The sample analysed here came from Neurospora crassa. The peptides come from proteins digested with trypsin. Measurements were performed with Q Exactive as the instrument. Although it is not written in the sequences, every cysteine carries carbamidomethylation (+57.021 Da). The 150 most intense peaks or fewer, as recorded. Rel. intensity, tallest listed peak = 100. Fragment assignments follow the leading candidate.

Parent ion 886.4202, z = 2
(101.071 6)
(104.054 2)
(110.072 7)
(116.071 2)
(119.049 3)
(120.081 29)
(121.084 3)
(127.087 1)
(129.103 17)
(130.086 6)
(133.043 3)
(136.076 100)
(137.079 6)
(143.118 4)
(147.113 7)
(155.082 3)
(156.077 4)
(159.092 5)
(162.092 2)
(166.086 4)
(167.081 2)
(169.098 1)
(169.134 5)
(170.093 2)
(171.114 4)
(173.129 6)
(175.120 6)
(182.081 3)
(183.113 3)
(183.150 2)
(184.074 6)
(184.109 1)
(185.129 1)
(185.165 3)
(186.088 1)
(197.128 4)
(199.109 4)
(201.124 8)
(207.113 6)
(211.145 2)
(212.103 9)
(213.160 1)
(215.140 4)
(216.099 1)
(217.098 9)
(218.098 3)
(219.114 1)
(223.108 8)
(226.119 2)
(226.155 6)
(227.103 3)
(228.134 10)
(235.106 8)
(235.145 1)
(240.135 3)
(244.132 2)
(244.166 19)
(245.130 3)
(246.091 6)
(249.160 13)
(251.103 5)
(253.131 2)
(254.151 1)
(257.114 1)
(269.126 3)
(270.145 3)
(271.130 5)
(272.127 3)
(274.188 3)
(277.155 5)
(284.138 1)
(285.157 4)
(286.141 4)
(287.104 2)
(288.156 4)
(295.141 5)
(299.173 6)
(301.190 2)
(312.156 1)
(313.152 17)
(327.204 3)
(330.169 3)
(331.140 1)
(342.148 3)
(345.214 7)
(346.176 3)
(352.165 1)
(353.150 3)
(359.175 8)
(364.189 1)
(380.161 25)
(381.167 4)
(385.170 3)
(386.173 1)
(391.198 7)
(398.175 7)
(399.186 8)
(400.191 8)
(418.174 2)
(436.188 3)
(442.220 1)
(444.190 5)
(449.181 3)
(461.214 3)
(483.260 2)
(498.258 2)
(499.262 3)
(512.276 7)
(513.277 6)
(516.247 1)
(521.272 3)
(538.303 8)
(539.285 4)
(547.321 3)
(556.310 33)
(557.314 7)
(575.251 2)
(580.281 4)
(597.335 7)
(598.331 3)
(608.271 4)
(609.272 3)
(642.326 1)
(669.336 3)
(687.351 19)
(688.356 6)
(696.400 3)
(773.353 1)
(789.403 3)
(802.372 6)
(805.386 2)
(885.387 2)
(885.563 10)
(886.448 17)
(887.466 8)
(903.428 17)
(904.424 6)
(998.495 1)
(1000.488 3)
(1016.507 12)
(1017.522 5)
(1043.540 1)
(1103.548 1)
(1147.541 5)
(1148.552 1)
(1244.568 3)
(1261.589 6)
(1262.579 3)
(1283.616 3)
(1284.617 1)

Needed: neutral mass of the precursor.
1770.826 Da, i.e. (m/z − 1.00728) × 2.

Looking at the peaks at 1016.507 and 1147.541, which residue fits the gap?
The two peaks differ by 131.034; this matches methionine (M), residue mass 131.040.

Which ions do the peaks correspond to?
y1 (147.11); y2 (244.17); y3 (345.21); y5 (556.31); y6 (687.35); y7 (802.37); y8 (903.43); y9 (1016.51); y10 (1147.54); y11 (1261.59); b2 (235.11); b3 (398.18); y1-H2O (129.10); y1-NH3 (130.09); y2-H2O (226.16); y3-H2O (327.20); y5-H2O (538.30); y5-NH3 (539.29); y6-H2O (669.34); y9-H2O (998.50); y11-NH3 (1244.57); b2-H2O (217.10); b3-H2O (380.16); b5-NH3 (608.27); a2 (207.11); int TP-CO (171.11); int PN-CO (184.11); int LT-H2O (197.13); int TP (199.11); int PN (212.10); int LT (215.14); int NT (216.10); int NM-CO (218.10); int SY-CO (223.11); int IN (228.13); int ML (245.13); int NM (246.09); int YI-CO (249.16); int SY (251.10); int YI (277.16); int PNT-H2O (295.14); int LTD-H2O (312.16); int PNT (313.15); int LTD (330.17); int SYI-H2O (346.18); int INM (359.18); int SYI (364.19); int YIN (391.20); int MPNT (444.19); imm M (104.05); imm F (120.08); imm Y (136.08); imm F isotope (121.08); imm Y isotope (137.08); b3-H2O isotope (381.17); y5 isotope (557.31); b5-NH3 isotope (609.27); y6 isotope (688.36); y8 isotope (904.42); y10 isotope (1148.55)

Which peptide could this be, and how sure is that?
#1 FSYINMLTDMPNTPK (prob. 0.99)

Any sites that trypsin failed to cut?
No missed cleavages.

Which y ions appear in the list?
y1, y2, y3, y5, y6, y7, y8, y9, y10 and y11.

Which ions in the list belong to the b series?
b2 and b3.

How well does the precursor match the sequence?
m/z calculated: 886.4233. Resulting error: -3.5 ppm.